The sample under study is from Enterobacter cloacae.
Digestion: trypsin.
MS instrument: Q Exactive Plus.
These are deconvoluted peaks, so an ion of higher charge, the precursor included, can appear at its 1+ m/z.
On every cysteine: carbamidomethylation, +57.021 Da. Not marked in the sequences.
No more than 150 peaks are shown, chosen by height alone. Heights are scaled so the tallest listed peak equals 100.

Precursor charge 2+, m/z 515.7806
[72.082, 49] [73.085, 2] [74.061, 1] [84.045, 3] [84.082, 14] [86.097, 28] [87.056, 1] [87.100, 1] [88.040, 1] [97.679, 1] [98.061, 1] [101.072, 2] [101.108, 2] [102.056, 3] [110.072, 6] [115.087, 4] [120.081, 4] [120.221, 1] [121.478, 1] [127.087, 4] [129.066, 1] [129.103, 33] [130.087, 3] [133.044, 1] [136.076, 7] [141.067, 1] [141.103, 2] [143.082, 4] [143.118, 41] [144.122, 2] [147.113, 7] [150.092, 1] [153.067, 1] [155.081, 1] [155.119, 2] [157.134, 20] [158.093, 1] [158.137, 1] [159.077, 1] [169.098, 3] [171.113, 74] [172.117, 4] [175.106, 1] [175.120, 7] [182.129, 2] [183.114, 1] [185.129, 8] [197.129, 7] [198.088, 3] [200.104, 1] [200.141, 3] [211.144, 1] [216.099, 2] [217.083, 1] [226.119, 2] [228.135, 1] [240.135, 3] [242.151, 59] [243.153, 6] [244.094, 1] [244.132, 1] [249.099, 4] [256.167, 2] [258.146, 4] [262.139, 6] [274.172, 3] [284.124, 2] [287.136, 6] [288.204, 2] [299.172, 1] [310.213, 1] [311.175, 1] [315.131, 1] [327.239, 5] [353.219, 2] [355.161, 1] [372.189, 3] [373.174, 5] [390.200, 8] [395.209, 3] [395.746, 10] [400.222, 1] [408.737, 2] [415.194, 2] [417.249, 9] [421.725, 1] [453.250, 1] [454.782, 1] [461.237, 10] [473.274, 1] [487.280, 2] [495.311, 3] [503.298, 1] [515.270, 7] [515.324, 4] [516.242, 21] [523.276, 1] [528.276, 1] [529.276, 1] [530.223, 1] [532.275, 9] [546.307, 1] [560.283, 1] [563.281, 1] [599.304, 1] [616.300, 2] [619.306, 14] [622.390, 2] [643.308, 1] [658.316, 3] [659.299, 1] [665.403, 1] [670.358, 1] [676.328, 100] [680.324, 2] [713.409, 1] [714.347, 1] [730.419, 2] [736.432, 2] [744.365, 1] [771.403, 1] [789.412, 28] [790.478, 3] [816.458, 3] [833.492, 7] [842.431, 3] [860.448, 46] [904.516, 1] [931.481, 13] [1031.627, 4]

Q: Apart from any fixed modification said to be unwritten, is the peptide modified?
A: Modifications to report: none.

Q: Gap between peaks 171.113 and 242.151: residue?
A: Difference 71.038, in line with alanine (A) (residue mass 71.037).

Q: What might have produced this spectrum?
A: VAALGSAAQDK (99%)

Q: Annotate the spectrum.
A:
676.33: y7
171.11: b2
242.15: b3
72.08: imm V
860.45: y9
143.12: a2
129.10: y1-18
86.10: imm L/I
789.41: y8
157.13: int AL-28
619.31: y6
84.08: imm K-17
931.48: y10
461.24: y4
532.28: y5
390.20: y3
185.13: int AL
147.11: y1
262.14: y2
243.15: b3 M+1
287.14: int GSAA
373.17: y3-17
172.12: b2 M+1
143.08: int AA
258.15: int LGS
115.09: int AA-28
372.19: y3-18
198.09: int GSA-18
658.32: y7-18
240.14: int LGS-18
84.05: imm Q-17
130.09: y1-17
842.43: y9-18
395.21: y8^2
256.17: int AAL
101.11: imm K
73.09: imm V M+1
101.07: imm Q
216.10: int GSA
144.12: a2 M+1
315.13: int AQD
159.08: int SA
421.73: y9-18^2
158.14: int AL-28 M+1
244.09: int QD
200.10: int AQ
88.04: imm D
659.30: y7-17
141.07: int SA-18
771.40: y8-18
244.13: y2-18
87.10: imm L/I M+1

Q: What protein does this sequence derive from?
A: alcohol dehydrogenase (NADP(+)) (HWQ14_07570, A0A7H8UFJ5), residues 69 to 79 (not unique: other genes encoding it, 1).